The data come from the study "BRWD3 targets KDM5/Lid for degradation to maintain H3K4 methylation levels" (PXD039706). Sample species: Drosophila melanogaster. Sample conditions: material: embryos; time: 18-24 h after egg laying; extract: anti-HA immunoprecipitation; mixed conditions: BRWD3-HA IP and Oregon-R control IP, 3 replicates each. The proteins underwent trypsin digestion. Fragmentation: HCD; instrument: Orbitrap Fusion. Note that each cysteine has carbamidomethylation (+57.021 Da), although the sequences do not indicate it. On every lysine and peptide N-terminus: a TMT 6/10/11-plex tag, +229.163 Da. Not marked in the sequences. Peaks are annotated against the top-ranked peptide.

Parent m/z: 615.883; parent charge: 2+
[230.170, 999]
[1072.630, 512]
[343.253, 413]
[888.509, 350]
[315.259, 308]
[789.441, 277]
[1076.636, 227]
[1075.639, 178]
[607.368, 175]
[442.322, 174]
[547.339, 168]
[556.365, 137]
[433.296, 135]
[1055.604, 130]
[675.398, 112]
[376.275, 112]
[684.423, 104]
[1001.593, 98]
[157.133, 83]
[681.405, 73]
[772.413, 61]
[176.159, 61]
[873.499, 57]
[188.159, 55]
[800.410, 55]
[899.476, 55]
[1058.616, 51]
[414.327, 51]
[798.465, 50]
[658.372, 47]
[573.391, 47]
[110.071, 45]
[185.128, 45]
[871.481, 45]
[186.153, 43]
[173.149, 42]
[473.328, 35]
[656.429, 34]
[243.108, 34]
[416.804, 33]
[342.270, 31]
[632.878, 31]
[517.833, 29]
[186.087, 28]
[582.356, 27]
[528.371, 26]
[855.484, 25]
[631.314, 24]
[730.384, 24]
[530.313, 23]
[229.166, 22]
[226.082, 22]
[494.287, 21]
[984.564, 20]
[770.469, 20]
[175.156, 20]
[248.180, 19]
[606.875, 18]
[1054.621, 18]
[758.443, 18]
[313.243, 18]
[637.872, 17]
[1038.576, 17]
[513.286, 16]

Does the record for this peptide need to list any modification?
Nope.

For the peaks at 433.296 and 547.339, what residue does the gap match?
Spacing 114.043 -> asparagine (N), residue mass 114.043.

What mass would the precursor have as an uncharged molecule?
Taking the proton mass 1.00728 off the m/z and then multiplying by 2 gives 1229.751 Da.

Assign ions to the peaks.
230.170 -> tag ion | 243.108 -> NQ internal | 315.259 -> a1 | 343.253 -> b1 | 376.275 -> y1 | 414.327 -> a2 | 433.296 -> y2 | 442.322 -> b2 | 528.371 -> a3 | 530.313 -> y3-NH3 | 547.339 -> y3 | 556.365 -> b3 | 606.875 -> precursor-H2O²⁺ | 607.368 -> precursor-NH3²⁺ | 656.429 -> a4 | 658.372 -> y4-NH3 | 675.398 -> y4 | 684.423 -> b4 | 770.469 -> a5 | 772.413 -> y5-NH3 | 789.441 -> y5 | 798.465 -> b5 | 855.484 -> b6 | 871.481 -> y6-NH3 | 888.509 -> y6

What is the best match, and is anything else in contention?
#1 IVNQNGK (99%)

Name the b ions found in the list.
b1, b2, b3, b4, b5 and b6.

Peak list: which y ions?
y1, y2, y3, y4, y5 and y6.